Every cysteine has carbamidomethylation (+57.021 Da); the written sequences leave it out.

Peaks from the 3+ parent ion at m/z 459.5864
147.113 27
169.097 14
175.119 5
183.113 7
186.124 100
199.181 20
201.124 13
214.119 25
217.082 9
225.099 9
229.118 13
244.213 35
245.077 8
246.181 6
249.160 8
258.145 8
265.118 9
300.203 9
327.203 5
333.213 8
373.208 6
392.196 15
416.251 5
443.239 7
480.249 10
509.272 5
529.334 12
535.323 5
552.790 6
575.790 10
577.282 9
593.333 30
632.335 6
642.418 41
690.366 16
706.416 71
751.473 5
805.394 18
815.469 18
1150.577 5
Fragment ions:
m/z 147.113: y1
m/z 535.323: y4
m/z 1150.577: y9
m/z 575.790: y9++
m/z 632.335: y10++
m/z 258.145: y2-NH3
m/z 509.272: y8-H2O++
m/z 199.181: a2
First choice: IIDEENKFLQK
P(correct): 0.90
Not ruled out: none
Modifications: none | Elemental formula: C62H101N15O20 | Backbone bonds with an ion: 4 of 10 | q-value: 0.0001 | Protein: LIM zinc-binding domain-containing protein (EHI_037160, C4M7N2) | Position in protein: 85-95 | Protein's organism: Entamoeba histolytica | Residues whose order the peaks leave open: D3-K7, F8-Q10
Probable co-eluting peptide: NVLLM(+15.99)SVK/2 at m/z 460.27, with b2 214.119, y2 246.181, b3 327.203, y3 333.213, y4 480.249, y5 593.333, y6 706.416

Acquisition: The sample was prepared from Entamoeba histolytica HM-1:IMSS. The sample: strain: HM-1:IMSS; material: trophozoites; genotype: HA-EhRacM overexpression; treatment: DSP crosslinking; medium: BIS medium; extract: anti-HA co-immunoprecipitation eluate. Digestion was done with trypsin. The spectra were recorded on Orbitrap Fusion Lumos.